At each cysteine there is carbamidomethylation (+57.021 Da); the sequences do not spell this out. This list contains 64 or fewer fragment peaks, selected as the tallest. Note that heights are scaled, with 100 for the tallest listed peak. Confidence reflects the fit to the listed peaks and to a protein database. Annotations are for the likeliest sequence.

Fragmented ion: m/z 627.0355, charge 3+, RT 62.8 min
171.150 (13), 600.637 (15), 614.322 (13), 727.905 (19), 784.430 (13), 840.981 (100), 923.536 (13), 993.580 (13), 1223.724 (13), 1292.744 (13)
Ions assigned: 171.150 -> a2, 727.905 -> y13^2+, 784.430 -> y14^2+, 840.981 -> y15^2+
Match: VVILDDLGRPILEGIEK
ID confidence: 60%

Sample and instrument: The sample was obtained from Mus musculus. Experimental condition: time: adult. Proteins were subjected to digestion with trypsin. The mass spectrometer used for acquisition was TripleTOF 5600.